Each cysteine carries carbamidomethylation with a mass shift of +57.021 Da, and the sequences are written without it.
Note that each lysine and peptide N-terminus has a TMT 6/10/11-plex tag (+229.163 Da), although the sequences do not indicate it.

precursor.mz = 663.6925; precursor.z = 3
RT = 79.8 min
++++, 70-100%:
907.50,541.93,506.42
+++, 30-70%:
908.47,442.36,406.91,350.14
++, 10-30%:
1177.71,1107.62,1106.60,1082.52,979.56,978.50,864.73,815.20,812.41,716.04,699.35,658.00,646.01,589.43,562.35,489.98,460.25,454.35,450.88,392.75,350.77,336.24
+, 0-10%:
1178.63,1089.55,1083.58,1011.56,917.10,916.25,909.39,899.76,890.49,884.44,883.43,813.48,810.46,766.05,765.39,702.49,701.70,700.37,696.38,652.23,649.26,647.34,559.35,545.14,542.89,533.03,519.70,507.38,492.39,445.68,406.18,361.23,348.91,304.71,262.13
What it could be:
* ATCHLAQAPNHVVVSR	0.99
Formula: C82[13C]4H142N27[15N]O24S
Precursor mass error: -1.0 ppm
Explained intensity: 84%
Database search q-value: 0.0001
Residues the ladder does not order: A1-C3, S15-R16
Interpreted peaks:
262.13: y_2
361.23: y_3
460.25: y_4
559.35: y_5
696.38: y_6
810.46: y_7
907.50: y_8
454.35: y_8^2
978.50: y_9
489.98: y_9^2
1106.60: y_10
1177.71: y_11
589.43: y_11^2
646.01: y_12^2
562.35: b_3
699.35: b_4
350.14: b_4^2
812.41: b_5
406.91: b_5^2
883.43: b_6
442.36: b_6^2
1011.56: b_7
506.42: b_7^2
1082.52: b_8
541.93: b_8^2
647.34: b_10^2
716.04: b_11^2
765.39: b_12^2
815.20: b_13^2
864.73: b_14^2
890.49: y_8-NH3
1089.55: y_10-NH3
658.00: precursor-H2O^3
700.37: b_4 isotope
813.48: b_5 isotope
884.44: b_6 isotope
908.47: y_8 isotope
979.56: y_9 isotope
1083.58: b_8 isotope
1107.62: y_10 isotope
1178.63: y_11 isotope

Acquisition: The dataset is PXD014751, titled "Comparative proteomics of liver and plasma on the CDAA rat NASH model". Taxonomy: Rattus norvegicus. Sample conditions: strain: Han Wistar (RjHan:WI); time: 12 weeks on diet; diet: CDAA and CSAA animals mixed in one TMT plex. The enzyme used for digestion was trypsin. Instrument and fragmentation method: Orbitrap Fusion Lumos, CID. Low-resolution MS/MS; allow 0.5 m/z on fragment masses.